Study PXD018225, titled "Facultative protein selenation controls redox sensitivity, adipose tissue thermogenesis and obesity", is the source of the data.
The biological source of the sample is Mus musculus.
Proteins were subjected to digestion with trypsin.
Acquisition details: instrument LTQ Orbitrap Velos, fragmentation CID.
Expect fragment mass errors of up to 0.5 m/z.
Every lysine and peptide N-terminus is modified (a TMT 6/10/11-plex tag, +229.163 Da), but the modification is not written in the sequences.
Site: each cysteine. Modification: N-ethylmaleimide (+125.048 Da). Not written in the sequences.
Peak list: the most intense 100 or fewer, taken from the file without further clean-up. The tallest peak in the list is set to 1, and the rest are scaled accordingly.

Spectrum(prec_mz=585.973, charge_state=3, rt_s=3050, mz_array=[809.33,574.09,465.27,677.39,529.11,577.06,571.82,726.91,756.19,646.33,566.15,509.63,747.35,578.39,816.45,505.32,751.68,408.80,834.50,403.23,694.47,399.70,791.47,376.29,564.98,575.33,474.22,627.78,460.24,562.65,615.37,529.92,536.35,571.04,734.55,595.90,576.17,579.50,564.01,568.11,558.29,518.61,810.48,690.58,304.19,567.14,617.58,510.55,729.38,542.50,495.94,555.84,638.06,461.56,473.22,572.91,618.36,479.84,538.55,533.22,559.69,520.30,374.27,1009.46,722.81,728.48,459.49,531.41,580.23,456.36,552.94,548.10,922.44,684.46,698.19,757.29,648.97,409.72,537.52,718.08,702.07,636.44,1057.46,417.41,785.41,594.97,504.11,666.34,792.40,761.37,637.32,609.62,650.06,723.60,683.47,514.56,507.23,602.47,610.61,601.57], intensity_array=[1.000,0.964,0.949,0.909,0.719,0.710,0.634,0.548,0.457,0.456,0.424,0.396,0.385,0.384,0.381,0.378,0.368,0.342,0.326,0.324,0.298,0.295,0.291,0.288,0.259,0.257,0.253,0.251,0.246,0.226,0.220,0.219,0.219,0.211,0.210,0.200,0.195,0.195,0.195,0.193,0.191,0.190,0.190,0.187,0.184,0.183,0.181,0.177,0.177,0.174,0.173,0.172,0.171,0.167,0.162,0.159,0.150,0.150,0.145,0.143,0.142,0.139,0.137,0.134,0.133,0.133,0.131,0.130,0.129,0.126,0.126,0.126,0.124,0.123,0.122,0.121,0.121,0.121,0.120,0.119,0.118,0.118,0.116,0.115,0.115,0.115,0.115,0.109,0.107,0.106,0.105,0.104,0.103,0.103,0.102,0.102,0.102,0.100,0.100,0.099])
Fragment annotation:
- y2+, 304.19
- y3+, 403.23
- y4+, 566.15
- y6+, 809.33
- y7+, 922.44
- y8+, 1009.46
- y9++, 555.84
- b3+, 533.22
- b4+, 646.33
- b5+, 747.35
- b6+, 834.50
- b7++, 474.22
- b9++, 595.90
- b10++, 677.39
- b11++, 726.91
- b12++, 791.47
- b5-H2O+, 729.38
- b6-H2O++, 408.80
- b7-H2O++, 465.27
- y8++ or a3+, 505.32
- y4+ M+1, 567.14
- y6+ M+1, 810.48
Putative IDs:
1) STDITSLDQYVER [0.99]
Modifications: only the fixed ones
Formula: C72[13C]4H123N18[15N]O28
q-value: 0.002
Protein's organism: Mus musculus
Measured neutral mass: 1754.897 Da
Cleavage: one end was not made by the enzyme
Residues the ladder does not order: S1-D3, D8-Q9